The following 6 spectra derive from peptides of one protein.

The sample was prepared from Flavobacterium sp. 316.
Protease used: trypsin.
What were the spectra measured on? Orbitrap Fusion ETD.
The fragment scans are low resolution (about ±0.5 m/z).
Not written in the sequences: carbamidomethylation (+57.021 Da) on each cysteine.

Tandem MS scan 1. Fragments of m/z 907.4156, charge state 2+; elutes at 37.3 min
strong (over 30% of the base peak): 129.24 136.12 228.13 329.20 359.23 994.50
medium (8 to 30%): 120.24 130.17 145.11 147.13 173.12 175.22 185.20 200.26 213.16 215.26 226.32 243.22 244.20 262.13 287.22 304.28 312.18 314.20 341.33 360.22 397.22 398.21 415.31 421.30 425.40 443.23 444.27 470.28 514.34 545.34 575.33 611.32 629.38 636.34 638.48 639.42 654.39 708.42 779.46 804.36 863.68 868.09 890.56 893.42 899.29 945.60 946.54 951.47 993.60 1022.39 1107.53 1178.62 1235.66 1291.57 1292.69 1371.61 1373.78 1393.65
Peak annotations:
147.13 → y1 +K
575.33 → y5
804.36 → y7 +ND
951.47 → y8 +F
1022.39 → y9 +A
1371.61 → y12 +ADY
243.22 → b3 +KGG
443.23 → b5 +SI
514.34 → b6 +A
629.38 → b7 +D
129.24 → y1-H2O
470.28 → y4-H2O
226.32 → b3-NH3
312.18 → b4-H2O
425.40 → b5-H2O
611.32 → b7-H2O
1107.53 → b11-NH3
215.26 → a3
415.31 → a5
120.24 → Imm-F
136.12 → Imm-Y
Top candidate: KGGSIADYAFNDSDPEK
Reliability: 0.99

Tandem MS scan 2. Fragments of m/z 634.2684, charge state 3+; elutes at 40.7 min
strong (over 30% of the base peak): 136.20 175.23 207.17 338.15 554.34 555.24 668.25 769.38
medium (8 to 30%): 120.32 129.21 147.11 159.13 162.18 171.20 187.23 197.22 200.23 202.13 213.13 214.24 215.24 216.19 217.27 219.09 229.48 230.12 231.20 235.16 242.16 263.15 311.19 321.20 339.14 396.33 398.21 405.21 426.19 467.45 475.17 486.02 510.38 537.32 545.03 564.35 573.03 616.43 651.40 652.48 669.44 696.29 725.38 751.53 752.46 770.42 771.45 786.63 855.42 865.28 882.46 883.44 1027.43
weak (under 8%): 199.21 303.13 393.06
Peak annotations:
175.23 → y1 +R
338.15 → y2 +Y
467.45 → y3 +E
554.34 → y4 +S
668.25 → y5 +N
769.38 → y6 +T
882.46 → y7 +I
752.46 → y12²⁺
235.16 → b2 +SF
398.21 → b3 +Y
545.03 → b4 +M[+15.9949]
510.38 → b8²⁺
321.20 → y2-NH3
207.17 → a2
136.20 → Imm-Y
669.44 → y5 M+1
770.42 → y6 M+1
883.44 → y7 M+1
Top candidate: SFYM[+15.9949]DETEITNSEYR
Reliability: 0.99

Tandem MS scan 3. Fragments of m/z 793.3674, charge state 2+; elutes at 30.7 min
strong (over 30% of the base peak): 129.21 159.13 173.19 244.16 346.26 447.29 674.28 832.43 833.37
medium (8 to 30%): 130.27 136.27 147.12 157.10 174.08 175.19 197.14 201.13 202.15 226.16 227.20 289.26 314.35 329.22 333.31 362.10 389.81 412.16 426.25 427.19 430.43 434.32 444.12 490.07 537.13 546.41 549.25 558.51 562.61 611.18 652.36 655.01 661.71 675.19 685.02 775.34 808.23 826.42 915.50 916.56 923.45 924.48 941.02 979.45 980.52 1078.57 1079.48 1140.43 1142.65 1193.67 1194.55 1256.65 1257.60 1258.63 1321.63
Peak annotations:
175.19 → y1 +R
289.26 → y2 +N
346.26 → y3 +G
447.29 → y4 +T
546.41 → y5 +V
674.28 → y6 +Q
775.34 → y7 +T
832.43 → y8 +G
979.45 → y9 +M[+15.9949]
1142.65 → y10 +Y
1257.60 → y11 +D
201.13 → b2 +TV
329.22 → b3 +Q
444.12 → b4 +D
157.10 → y1-H2O
426.25 → b4-H2O
173.19 → a2
675.19 → y6 M+1
833.37 → y8 M+1
980.52 → y9 M+1
1258.63 → y11 M+1
Top candidate: TVQDYM[+15.9949]GTQVTGNR
Reliability: 0.99

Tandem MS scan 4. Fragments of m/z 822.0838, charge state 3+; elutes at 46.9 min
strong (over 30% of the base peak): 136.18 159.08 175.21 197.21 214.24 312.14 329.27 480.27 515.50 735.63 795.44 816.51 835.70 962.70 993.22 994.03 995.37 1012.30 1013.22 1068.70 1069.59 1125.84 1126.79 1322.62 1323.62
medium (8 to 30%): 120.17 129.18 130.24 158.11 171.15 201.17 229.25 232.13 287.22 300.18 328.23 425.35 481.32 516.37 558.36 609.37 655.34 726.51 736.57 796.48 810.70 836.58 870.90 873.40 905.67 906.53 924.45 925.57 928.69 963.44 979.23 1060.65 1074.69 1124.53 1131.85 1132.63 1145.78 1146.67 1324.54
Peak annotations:
175.21 → y1 +R
480.27 → y4 +YAA
609.37 → y5 +E
795.44 → y6 +W
924.45 → y7 +E
995.37 → y8 +A
1124.53 → y9 +E
1322.62 → y11 +PT
905.67 → y15²⁺
962.70 → y16²⁺ +N
1012.30 → y17²⁺ +V
1068.70 → y18²⁺ +L
214.24 → b2 +GR
329.27 → b3 +D
655.34 → b6 +LVN
328.23 → b6²⁺
873.40 → b8 +AF
515.50 → b9²⁺ +R
735.63 → b13²⁺
835.70 → b15²⁺ +AE
928.69 → b16²⁺ +W
993.22 → b17²⁺ +E
1074.69 → b18²⁺ +Y
1145.78 → b20²⁺ +AA
158.11 → y1-NH3
229.25 → y2-NH3
300.18 → y3-NH3
312.14 → b3-NH3
425.35 → b4-NH3
726.51 → b7 or b13-H2O²⁺
816.51 → precursor-H2O³⁺
120.17 → Imm-F
136.18 → Imm-Y
159.08 → Imm-W
481.32 → y4 M+1
1323.62 → y11 M+1
Top candidate: GRDLVNAFRLPTEAEWEYAAR
Reliability: 0.99

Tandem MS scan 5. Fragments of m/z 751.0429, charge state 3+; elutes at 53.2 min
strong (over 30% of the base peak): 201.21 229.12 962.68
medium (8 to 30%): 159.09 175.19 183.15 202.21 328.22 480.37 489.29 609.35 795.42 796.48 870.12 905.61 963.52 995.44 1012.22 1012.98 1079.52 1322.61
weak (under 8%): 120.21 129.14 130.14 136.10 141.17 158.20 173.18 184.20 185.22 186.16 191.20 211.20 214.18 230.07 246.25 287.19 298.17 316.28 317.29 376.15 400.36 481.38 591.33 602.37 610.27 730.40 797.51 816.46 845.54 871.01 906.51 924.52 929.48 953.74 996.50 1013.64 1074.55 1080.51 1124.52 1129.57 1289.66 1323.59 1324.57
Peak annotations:
175.19 → y1 +R
246.25 → y2 +A
317.29 → y3 +A
480.37 → y4 +Y
609.35 → y5 +E
795.42 → y6 +W
924.52 → y7 +E
995.44 → y8 +A
1124.52 → y9 +E
1322.61 → y11 +PT
870.12 → y14²⁺ +FRL
905.61 → y15²⁺ +A
962.68 → y16²⁺ +N
1012.22 → y17²⁺ +V
229.12 → b2 +DL
328.22 → b3 +V
816.46 → b7
929.48 → b8 +L
158.20 → y1-NH3
591.33 → y5-H2O
211.20 → b2-H2O
201.21 → a2
120.21 → Imm-F
136.10 → Imm-Y
159.09 → Imm-W
481.38 → y4 M+1
610.27 → y5 M+1
996.50 → y8 M+1
1323.59 → y11 M+1
Top candidate: DLVNAFRLPTEAEWEYAAR
Reliability: 0.99

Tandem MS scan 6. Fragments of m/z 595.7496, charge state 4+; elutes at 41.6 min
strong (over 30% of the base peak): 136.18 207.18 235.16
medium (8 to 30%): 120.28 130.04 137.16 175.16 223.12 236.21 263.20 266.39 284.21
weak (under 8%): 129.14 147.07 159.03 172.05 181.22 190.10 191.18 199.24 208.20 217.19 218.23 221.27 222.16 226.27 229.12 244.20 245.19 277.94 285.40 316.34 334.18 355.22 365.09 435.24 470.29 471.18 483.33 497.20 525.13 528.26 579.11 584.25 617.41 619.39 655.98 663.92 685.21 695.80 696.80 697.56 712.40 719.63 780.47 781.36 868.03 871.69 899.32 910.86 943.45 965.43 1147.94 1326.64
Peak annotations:
147.07 → y1 +K
284.21 → y2 +H
470.29 → y3 +W
617.41 → y4 +F
780.47 → y5 +Y
695.80 → y10²⁺
263.20 → b2 +DF
334.18 → b3 +A
497.20 → b4 +Y
584.25 → b5 +S
129.14 → y1-H2O
130.04 → y1-NH3
266.39 → y2-H2O
235.16 → a2
120.28 → Imm-F
136.18 → Imm-Y
159.03 → Imm-W
781.36 → y5 M+1
Top candidate: DFAYSYNEPM[+15.9949]HNDYFWHK
Reliability: 0.99

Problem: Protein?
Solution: GldK (pkn1_2, A0A1G5KD68, Flavobacterium anhuiense).

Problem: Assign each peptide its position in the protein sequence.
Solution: SFYMDETEITNSEYR (74-88), KGGSIADYAFNDSDPEK (121-137), DFAYSYNEPMHNDYFWHK (249-266), GRDLVNAFRLPTEAEWEYAAR (302-322), DLVNAFRLPTEAEWEYAAR (304-322), TVQDYMGTQVTGNR (449-462).

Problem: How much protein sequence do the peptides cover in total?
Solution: 18% of the sequence (85 out of 464 residues).